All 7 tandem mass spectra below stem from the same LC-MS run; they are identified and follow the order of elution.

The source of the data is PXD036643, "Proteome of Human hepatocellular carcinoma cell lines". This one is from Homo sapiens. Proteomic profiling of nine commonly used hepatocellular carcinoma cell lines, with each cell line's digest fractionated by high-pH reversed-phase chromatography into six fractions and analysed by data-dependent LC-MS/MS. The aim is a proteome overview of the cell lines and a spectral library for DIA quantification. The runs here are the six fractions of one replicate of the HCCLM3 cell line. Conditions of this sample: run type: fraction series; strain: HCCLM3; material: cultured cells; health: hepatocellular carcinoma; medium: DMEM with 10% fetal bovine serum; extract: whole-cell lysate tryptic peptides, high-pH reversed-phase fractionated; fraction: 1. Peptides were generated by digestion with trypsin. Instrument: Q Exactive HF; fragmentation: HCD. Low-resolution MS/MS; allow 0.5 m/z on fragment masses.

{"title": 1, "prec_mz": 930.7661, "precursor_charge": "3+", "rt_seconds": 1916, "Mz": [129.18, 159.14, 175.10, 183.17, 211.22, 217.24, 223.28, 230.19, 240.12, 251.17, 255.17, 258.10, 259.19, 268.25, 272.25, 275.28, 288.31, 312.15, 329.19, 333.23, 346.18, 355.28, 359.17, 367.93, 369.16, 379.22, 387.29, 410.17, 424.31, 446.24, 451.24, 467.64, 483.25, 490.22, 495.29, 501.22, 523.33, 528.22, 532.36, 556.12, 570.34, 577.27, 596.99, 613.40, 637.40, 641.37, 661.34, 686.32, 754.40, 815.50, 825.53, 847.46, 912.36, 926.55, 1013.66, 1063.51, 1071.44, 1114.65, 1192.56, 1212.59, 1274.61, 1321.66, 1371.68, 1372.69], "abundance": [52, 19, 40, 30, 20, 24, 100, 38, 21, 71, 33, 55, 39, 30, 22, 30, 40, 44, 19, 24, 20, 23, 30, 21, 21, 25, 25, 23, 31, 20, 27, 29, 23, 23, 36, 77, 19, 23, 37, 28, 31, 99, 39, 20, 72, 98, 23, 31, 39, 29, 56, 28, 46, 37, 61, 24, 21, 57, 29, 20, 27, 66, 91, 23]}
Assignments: 275.28 [y2 +KK] | 501.22 [y4 +PE] | 1212.59 [y11] | 251.17 [b2 +HI] | 379.22 [b3 +K] | 637.40 [b5 +EE] | 367.93 [b6^2+ +P] | 847.46 [b7 +L] | 424.31 [b7^2+] | 1063.51 [b9 +SE] | 532.36 [b9^2+] | 1192.56 [b10 +E] | 596.99 [b10^2+] | 1321.66 [b11 +E] | 661.34 [b11^2+] | 129.18 [y1-H2O] | 387.29 [y3-NH3] | 483.25 [y4-H2O] | 570.34 [y5-H3PO4] | 641.37 [y6-H3PO4] | 754.40 [y7-H3PO4] | 825.53 [y8-H3PO4] | 926.55 [y9-H3PO4] | 1013.66 [y10-H3PO4] | 1114.65 [y11-H3PO4] | 1274.61 [y12-H3PO4] | 815.50 [y15-H3PO4^2+] | 490.22 [b4-H2O] | 223.28 [a2] | 467.64 [b8^2+ or b12-H2O^3+]
First choice: HIKEEPLSEEEPC(cam)TSTAIAS(ph)PEKK [0.98]

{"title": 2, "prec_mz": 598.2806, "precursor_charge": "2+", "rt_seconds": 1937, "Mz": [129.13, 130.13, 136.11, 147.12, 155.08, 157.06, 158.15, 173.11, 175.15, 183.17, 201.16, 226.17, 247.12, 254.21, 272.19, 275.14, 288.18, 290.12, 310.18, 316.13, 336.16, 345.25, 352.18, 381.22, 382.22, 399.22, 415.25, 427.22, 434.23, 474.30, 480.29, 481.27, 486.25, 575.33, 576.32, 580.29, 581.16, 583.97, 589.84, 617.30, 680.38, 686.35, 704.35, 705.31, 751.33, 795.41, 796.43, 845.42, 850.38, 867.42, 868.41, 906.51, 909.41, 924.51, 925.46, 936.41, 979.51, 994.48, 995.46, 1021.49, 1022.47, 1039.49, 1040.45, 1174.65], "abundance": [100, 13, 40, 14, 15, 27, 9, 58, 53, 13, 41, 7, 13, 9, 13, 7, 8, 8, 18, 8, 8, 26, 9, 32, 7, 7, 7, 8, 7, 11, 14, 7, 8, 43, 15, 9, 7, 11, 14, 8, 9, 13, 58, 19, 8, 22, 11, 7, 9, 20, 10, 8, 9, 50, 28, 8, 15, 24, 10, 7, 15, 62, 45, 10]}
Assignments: 175.15 [y1 +R] | 288.18 [y2 +I] | 345.25 [y3 +G] | 474.30 [y4 +E] | 575.33 [y5 +T] | 704.35 [y6 +E] | 867.42 [y7 +Y] | 434.23 [y7^2+] | 924.51 [y8 +G] | 1039.49 [y9 +D] | 157.06 [b2 +GV] | 272.19 [b3 +D] | 686.35 [y6-H2O] | 850.38 [y7-NH3] | 1022.47 [y9-NH3] | 254.21 [b3-H2O] | 129.13 [a2] | 136.11 [imm(Y)] | 576.32 [y5 isotope] | 705.31 [y6 isotope] | 868.41 [y7 isotope] | 925.46 [y8 isotope] | 1040.45 [y9 isotope]
First choice: GVDGYETEGIR [0.99]

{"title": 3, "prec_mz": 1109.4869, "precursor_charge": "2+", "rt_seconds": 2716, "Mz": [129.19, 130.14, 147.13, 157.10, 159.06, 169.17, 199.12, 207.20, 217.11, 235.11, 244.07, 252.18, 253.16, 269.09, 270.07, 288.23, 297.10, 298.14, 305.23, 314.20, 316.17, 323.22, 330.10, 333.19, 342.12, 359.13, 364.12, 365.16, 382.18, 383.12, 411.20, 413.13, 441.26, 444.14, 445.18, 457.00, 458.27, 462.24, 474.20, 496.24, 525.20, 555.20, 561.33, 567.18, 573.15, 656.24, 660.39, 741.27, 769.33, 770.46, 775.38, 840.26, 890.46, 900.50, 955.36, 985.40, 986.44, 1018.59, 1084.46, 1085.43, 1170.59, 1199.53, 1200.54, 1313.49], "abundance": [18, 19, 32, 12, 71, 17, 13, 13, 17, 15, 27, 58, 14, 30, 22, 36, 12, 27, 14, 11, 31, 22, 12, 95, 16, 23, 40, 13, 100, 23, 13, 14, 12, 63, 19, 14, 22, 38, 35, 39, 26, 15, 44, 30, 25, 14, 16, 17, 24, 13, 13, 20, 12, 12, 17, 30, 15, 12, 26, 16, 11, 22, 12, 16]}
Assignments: 147.13 [y1 +K] | 333.19 [y2 +W] | 462.24 [y3 +E] | 561.33 [y4 +V] | 660.39 [y5 +V] | 775.38 [y6 +D] | 890.46 [y7 +D] | 1018.59 [y8 +Q] | 382.18 [b3 +LMH] | 496.24 [b4 +N] | 567.18 [b5 +A] | 769.33 [b7 +SD] | 985.40 [b9 +SE] | 1084.46 [b10 +V] | 1199.53 [b11 +D] | 129.19 [y1-H2O] | 130.14 [y1-NH3] | 316.17 [y2-NH3] | 364.12 [b3-H2O] | 217.11 [a2] | 741.27 [a7] | 159.06 [imm(W)] | 365.16 [b3-H2O isotope] | 383.12 [b3 isotope] | 770.46 [b7 isotope] | 986.44 [b9 isotope] | 1085.43 [b10 isotope] | 1200.54 [b11 isotope]
First choice: LMHNASDSEVDQDDVVEWK selected as M+1 [0.99]

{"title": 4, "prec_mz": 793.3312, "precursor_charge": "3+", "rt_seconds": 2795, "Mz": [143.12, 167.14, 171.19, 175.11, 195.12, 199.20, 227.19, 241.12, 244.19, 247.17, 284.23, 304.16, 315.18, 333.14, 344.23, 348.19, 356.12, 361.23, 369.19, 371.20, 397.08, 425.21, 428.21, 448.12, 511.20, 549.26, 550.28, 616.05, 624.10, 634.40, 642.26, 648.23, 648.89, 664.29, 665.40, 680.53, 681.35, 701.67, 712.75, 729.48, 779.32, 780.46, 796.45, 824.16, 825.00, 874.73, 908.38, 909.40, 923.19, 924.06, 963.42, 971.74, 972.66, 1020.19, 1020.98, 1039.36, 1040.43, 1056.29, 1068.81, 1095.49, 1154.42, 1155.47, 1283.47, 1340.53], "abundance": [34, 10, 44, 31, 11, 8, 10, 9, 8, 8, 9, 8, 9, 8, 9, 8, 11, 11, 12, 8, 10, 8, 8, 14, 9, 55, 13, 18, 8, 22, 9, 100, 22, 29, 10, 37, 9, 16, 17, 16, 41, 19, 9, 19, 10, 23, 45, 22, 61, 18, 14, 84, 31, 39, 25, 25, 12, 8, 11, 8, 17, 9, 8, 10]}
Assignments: 175.11 [y1 +R] | 361.23 [y2 +W] | 549.26 [y4 +TS] | 664.29 [y5 +D] | 779.32 [y6 +D] | 908.38 [y7 +E] | 1039.36 [y8 +M] | 1154.42 [y9 +D] | 1283.47 [y10 +E] | 642.26 [y10^2+] | 171.19 [b2 +VA] | 284.23 [b3 +L] | 371.20 [b4 +S] | 1095.49 [b11] | 143.12 [a2] | 448.12 [y3 or b9^2+] | 550.28 [y4 isotope] | 665.40 [y5 isotope] | 780.46 [y6 isotope] | 909.40 [y7 isotope] | 1040.43 [y8 isotope] | 1155.47 [y9 isotope]
First choice: VALSDGHNTAEEDMEDDTSWR [0.99]

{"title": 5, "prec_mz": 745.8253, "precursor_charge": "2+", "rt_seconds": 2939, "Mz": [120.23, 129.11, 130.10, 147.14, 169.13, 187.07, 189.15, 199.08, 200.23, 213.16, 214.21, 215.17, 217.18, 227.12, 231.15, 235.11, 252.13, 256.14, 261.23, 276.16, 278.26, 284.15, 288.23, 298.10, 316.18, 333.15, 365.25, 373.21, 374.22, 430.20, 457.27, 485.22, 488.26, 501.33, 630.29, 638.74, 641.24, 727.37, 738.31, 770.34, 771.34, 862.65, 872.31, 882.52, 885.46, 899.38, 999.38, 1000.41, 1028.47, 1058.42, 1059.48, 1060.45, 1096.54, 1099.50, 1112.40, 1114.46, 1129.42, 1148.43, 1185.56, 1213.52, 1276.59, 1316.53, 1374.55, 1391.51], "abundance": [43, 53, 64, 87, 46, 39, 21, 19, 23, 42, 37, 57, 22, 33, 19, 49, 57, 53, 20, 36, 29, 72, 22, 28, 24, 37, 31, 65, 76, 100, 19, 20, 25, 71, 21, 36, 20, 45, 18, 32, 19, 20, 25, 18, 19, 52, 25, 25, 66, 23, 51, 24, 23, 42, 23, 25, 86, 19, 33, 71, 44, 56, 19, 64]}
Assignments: 147.14 [y1 +K] | 278.26 [y2 +M] | 770.34 [y6] | 899.38 [y7 +E] | 1028.47 [y8 +E] | 1129.42 [y9 +T] | 1276.59 [y10 +F] | 638.74 [y10^2+] | 1391.51 [y11 +D] | 215.17 [b2 +VD] | 872.31 [b7] | 1099.50 [b9 +IN] | 1213.52 [b10 +N] | 129.11 [y1-H2O] | 261.23 [y2-NH3] | 374.22 [y3-H2O] | 488.26 [y4-H2O] | 1112.40 [y9-NH3] | 1374.55 [y11-NH3] | 187.07 [a2] | 120.23 [imm(F)] | 771.34 [y6 isotope]
First choice: VDFTEEEINNMK + a sodium ion in place of a proton (+21.982 Da) (site open) [0.90]

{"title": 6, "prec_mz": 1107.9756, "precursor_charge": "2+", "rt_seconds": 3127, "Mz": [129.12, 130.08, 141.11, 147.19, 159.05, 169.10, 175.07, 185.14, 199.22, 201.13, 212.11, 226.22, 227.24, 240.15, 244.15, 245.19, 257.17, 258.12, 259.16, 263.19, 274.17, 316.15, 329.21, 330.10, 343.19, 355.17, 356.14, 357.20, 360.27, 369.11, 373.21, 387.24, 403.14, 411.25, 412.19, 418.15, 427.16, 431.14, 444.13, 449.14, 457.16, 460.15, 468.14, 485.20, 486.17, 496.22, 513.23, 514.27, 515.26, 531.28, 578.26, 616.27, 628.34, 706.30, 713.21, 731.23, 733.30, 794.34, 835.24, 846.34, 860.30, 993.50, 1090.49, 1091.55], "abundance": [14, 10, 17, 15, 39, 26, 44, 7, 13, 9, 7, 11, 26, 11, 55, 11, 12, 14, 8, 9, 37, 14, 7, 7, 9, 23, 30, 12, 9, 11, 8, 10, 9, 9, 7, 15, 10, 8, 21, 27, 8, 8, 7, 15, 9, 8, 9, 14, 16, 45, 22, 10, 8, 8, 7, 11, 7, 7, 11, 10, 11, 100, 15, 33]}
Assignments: 147.19 [y1 +K] | 244.15 [y2 +P] | 373.21 [y3 +E] | 444.13 [y4 +A] | 515.26 [y5 +A] | 628.34 [y6 +L] | 169.10 [b2 +AP] | 240.15 [b3 +A] | 129.12 [y1-H2O] | 226.22 [y2-H2O] | 355.17 [y3-H2O] | 356.14 [y3-NH3] | 706.30 [b7-H2O] | 141.11 [a2] | 212.11 [a3]
First choice: APAPEEEMDEC(cam)EQALAAEPK [0.90]

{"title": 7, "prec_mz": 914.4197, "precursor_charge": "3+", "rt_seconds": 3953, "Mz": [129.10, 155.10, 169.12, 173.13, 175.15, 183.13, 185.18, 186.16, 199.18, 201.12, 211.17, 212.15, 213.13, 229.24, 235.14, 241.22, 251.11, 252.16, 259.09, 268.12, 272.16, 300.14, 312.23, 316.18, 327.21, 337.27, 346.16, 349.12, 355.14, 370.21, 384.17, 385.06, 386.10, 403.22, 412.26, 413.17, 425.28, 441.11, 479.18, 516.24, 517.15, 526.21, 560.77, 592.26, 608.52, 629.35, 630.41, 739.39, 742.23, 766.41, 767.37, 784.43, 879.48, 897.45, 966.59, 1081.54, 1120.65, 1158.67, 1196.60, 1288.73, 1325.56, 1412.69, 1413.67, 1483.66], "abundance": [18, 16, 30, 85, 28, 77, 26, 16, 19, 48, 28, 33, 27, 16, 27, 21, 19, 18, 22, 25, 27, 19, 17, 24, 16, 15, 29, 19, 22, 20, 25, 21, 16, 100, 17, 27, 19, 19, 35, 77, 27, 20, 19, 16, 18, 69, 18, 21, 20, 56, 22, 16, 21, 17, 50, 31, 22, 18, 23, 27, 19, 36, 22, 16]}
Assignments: 175.15 [y1 +R] | 346.16 [y4 +GGG] | 403.22 [y5 +G] | 516.24 [y6 +L] | 629.35 [y7 +L] | 766.41 [y8 +H] | 879.48 [y9 +L] | 966.59 [y10 +S] | 1081.54 [y11 +D] | 1196.60 [y12 +D] | 1325.56 [y13 +E] | 1412.69 [y14 +S] | 1483.66 [y15 +A] | 742.23 [y15^2+] | 201.12 [b2 +SL] | 316.18 [b3 +D] | 413.17 [b4 +P] | 526.21 [b5 +L] | 272.16 [y3-NH3] | 183.13 [b2-H2O] | 173.13 [a2] | 517.15 [y6 isotope] | 630.41 [y7 isotope] | 767.37 [y8 isotope] | 1413.67 [y14 isotope]
First choice: SLDPLGSEEEAEASEDDSLHLLGGGGR selected as M+1 [0.99]